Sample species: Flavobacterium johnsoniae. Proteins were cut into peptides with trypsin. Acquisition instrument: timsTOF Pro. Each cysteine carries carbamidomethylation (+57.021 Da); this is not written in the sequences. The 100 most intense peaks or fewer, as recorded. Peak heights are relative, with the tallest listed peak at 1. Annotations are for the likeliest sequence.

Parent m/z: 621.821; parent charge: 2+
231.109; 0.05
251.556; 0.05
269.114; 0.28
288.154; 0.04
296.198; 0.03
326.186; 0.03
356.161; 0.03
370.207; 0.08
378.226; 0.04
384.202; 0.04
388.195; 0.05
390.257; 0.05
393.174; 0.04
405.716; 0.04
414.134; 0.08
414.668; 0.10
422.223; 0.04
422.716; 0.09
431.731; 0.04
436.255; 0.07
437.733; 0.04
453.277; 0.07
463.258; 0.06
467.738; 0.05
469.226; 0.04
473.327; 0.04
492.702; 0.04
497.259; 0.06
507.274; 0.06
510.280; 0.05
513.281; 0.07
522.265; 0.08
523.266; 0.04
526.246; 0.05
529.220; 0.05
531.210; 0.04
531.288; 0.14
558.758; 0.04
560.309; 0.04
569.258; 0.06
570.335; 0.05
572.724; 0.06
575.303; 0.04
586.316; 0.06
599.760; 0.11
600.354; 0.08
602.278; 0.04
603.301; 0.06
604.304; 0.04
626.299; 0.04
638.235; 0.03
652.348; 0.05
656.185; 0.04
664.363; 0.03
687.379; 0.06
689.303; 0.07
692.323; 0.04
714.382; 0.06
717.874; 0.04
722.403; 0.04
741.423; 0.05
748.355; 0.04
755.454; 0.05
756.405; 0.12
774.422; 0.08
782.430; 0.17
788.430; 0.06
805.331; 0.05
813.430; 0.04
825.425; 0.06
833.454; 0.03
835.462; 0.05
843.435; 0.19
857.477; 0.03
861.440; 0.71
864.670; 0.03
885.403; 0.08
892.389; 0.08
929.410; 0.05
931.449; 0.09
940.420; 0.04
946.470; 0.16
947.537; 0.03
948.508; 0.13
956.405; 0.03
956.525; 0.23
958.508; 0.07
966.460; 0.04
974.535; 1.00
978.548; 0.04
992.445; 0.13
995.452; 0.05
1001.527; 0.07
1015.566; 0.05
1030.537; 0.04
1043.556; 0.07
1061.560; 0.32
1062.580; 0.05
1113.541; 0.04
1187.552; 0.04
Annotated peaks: 269.114 is y2 +SY | 469.226 is y4 +SI | 453.277 is b4 | 600.354 is b5 +F | 687.379 is b6 +S | 774.422 is b7 +S | 861.440 is b8 +S | 974.535 is b9 +I | 1061.560 is b10 +S | 531.288 is b10++ | 436.255 is b4-NH3 | 756.405 is b7-H2O | 843.435 is b8-H2O | 422.223 is b8-H2O++ | 422.716 is b8-NH3++ | 956.525 is b9-H2O | 1043.556 is b10-H2O | 833.454 is a8 | 288.154 is internal SSI
Peptide matches: {"KPVQFSSSISY": 0.99}
Mods: none
Formula: C57H87N13O18
Backbone bonds with an ion: 7 of 10
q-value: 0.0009
Cleavage: one end was not made by the enzyme
Stretches of unproven order: K1-Q4